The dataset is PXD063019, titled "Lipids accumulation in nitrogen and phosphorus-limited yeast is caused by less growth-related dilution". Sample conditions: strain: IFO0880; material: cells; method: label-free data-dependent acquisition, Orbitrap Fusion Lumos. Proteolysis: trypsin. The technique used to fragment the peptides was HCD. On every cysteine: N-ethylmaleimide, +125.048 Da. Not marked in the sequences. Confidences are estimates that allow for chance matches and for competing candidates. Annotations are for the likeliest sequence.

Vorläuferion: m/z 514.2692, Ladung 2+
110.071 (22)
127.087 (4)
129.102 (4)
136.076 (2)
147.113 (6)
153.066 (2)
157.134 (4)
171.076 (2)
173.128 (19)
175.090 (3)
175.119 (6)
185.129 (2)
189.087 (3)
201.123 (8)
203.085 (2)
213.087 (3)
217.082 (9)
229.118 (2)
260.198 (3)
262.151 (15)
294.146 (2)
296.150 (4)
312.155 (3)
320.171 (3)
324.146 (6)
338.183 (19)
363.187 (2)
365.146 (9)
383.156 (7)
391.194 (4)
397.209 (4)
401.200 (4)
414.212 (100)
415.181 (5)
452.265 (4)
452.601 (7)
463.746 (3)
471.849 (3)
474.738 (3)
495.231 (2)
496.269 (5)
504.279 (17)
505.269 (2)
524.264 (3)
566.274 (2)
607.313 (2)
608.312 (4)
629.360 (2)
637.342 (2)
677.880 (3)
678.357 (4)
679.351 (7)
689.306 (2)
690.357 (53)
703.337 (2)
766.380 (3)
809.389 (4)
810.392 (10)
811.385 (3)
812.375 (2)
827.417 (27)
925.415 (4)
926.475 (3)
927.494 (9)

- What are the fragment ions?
  y(6)^2 = 414.212, y(5) = 690.357, y(6) = 827.417, immonium H = 110.071, b(3) = 338.183, a(2) = 173.128, y(4) = 504.279, y(2) = 262.151, y(6)-NH3 = 810.392, int ES = 217.082, b(2) = 201.123, int HW = 324.146, y(1) = 175.119, a(4) = 496.269, int HW-CO = 296.150, y(3) = 391.194, b(3)-H2O = 320.171, int ES-CO = 189.087, y(7)^2 = 463.746, b(4) = 524.264, parent-H2O^2 = 505.269, int HWLE = 566.274, b(5) = 637.342

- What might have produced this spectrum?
  1) TVHWLESR (high)

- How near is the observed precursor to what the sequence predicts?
  With a calculated m/z of 514.2696, the error comes to -0.8 ppm.

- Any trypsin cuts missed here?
  No missed cleavages.

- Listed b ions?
  b2, b3, b4 and b5.

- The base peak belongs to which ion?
  That's y(6)^2 at m/z 414.212, in other words the last 6 residues (HWLESR), charge 2+.